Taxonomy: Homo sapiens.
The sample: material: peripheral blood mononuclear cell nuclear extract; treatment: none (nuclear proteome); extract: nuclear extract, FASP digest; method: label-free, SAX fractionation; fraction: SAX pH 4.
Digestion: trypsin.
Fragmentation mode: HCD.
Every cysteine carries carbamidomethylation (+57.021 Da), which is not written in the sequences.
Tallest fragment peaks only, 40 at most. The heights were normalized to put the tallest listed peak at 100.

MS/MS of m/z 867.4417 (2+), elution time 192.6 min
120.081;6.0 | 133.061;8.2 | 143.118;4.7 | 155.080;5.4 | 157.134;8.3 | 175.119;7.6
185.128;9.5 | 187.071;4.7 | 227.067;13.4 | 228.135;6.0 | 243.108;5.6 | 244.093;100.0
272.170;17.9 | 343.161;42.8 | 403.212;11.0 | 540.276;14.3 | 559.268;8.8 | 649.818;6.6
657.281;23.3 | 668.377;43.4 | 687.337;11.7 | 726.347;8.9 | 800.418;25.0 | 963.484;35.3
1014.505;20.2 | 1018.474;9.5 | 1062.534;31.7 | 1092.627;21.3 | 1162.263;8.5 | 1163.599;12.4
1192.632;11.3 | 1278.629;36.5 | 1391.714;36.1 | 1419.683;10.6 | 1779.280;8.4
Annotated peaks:
y1 175.12
y2 272.17
y3 403.21
y4 540.28
y5 687.34
y6 800.42
y7 963.48
y9 1163.60
y10 1278.63
y11 1391.71
b2 244.09
b3 343.16
b2-NH3 227.07
int. QV 228.14
imm(F) 120.08
Peptide candidates: {"DQVLDTVYLFHMPR": "99%"}
PTMs: none
Chemical formula: C79H120N20O22S
Monoisotopic mass: 1732.8607 Da
Mass error: +4.7 ppm
Share of listed intensity explained: 59%
Source protein: PAN2-PAN3 deadenylation complex catalytic subunit PAN2 (PAN2, Q504Q3)
Position in protein: 1098-1111
Species: Homo sapiens